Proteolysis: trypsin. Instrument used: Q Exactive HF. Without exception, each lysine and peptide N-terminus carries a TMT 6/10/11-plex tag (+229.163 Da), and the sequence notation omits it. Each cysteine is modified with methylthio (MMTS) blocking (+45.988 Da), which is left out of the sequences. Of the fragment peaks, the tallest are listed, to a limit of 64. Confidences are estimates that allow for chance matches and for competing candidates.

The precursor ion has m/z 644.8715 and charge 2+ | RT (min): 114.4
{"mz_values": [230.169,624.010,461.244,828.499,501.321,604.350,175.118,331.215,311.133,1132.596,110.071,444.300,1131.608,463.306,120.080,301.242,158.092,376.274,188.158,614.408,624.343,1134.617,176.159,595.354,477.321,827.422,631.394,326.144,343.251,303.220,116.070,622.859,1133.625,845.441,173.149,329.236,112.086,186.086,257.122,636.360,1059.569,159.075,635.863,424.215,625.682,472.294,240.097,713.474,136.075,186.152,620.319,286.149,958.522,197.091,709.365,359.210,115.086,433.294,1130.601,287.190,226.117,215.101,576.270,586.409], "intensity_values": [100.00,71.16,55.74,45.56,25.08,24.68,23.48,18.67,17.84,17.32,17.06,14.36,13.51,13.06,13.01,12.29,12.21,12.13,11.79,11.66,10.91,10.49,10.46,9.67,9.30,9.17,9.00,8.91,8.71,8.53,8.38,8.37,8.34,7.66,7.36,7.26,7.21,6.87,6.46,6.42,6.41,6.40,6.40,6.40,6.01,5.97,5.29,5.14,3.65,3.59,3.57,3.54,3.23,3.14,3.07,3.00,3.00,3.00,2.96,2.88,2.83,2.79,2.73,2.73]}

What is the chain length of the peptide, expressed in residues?
It contains 10 residues.

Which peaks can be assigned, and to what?
175.12 (y1), 461.24 (y4), 576.27 (y5), 845.44 (y8), 958.52 (y9), 331.22 (b1), 444.30 (b2), 501.32 (b3), 614.41 (b4), 713.47 (b5), 828.50 (b6), 158.09 (y1-NH3), 286.15 (y2-NH3), 303.22 (a1), 586.41 (a4), 635.86 (p-H2O++), 636.36 (p-NH3++), 112.09 (Imm-R-NH3), 230.17 (whole tag)

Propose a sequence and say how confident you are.
TLGLVDTGQR - 99%

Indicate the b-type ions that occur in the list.
b1, b2, b3, b4, b5 and b6.